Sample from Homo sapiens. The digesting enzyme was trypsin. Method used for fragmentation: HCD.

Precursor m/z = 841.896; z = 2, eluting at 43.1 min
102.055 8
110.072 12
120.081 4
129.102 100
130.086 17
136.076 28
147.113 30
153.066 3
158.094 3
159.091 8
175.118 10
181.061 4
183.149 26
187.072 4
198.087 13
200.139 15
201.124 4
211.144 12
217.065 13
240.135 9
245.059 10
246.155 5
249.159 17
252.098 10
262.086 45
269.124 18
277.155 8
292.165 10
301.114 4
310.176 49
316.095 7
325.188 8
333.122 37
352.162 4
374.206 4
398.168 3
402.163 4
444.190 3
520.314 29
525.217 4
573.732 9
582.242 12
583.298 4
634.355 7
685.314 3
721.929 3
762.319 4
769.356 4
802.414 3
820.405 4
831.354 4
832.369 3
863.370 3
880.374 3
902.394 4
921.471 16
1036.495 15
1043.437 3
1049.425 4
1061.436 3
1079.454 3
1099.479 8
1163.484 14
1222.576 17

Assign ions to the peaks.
{"y1 +K": 147.113, "y2 +Y": 310.176, "y4 +PI": 520.314, "y5 +N": 634.355, "y8 +TGE": 921.471, "y9 +D": 1036.495, "y10 +W": 1222.576, "b2 +M(ox)N": 262.086, "b3 +A": 333.122, "b6 +KWD": 762.319, "b7 +T": 863.370, "b9 +GE": 1049.425, "b9(2+)": 525.217, "b10 +N": 1163.484, "b10(2+)": 582.242, "y1-H2O": 129.102, "y1-NH3": 130.086, "y2-H2O": 292.165, "y7-H2O": 802.414, "b2-CH4SO": 198.087, "b2-NH3": 245.059, "b3-CH4SO": 269.124, "b3-NH3": 316.095, "b4-NH3": 444.190, "b5-CH4SO": 583.298, "b10-CH4SO": 1099.479, "b10-NH3(2+)": 573.732, "internal PI-CO": 183.149, "internal GE": 187.072, "internal AK": 200.139, "internal PI": 211.144, "internal IY-CO": 249.159, "internal IY": 277.155, "internal GEN": 301.114, "internal NPI": 325.188, "internal PIY": 374.206, "internal GENP": 398.168, "internal TGEN": 402.163, "imm. E": 102.055, "imm. Y": 136.076, "imm. W": 159.091}

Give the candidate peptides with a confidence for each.
M(ox)NAKWDTGENPIYK
How sure: 0.99